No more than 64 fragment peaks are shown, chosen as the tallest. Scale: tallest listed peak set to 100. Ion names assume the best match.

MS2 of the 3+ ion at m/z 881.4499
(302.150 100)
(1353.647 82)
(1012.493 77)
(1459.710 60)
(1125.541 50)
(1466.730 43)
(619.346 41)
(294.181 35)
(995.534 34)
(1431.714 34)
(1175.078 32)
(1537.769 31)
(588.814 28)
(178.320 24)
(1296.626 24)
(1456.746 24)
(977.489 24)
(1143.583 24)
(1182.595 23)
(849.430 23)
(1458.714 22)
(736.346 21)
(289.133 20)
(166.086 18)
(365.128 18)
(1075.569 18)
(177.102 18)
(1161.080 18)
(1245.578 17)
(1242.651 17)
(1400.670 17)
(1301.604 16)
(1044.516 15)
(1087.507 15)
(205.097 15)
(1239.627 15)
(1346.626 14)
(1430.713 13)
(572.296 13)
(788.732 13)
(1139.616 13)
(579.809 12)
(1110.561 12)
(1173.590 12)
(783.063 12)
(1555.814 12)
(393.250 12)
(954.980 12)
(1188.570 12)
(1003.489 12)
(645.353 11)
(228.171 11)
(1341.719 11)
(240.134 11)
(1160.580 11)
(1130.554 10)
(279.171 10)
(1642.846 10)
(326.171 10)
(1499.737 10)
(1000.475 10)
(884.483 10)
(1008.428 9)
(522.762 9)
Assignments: 166.086 is y1, 177.102 is a2, 205.097 is b2, 279.171 is y2, 365.128 is b3, 579.809 is b11-H2O^2+, 588.814 is b11^2+, 645.353 is b12^2+, 736.346 is b7, 849.430 is b8, 977.489 is b9, 995.534 is y8, 1075.569 is y20^2+, 1110.561 is y9, 1139.616 is y21^2+, 1173.590 is b22-H2O^2+, 1182.595 is b22^2+, 1296.626 is y11, 1353.647 is y12, 1466.730 is y13, 1537.769 is y14
Leading candidate: GFC[Carbamidomethyl]KGSVIQKALGGEDVRVTC[Carbamidomethyl]TLF [99%]
Modified residues: carbamidomethylation on C3 and carbamidomethylation on C21; Molecular formula: C115H188N32O35S2; Theoretical neutral mass: 2641.3356 Da; Error: -2.9 ppm; Share of listed intensity explained: 35%; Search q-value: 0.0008; From protein: Alpha-2-HS-glycoprotein (AHSG, P12763); Position in protein: 228-251; Taxon: Bos taurus; Precursor neutral mass: 2641.328 Da

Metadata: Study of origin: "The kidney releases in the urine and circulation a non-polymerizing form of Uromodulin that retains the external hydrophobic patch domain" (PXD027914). The sample under study is from Homo sapiens. Recorded for this sample: method: Orbitrap Fusion Lumos, chymotrypsin digest, EThcD. For digestion, chymotrypsin was used. Which fragmentation method? HCD.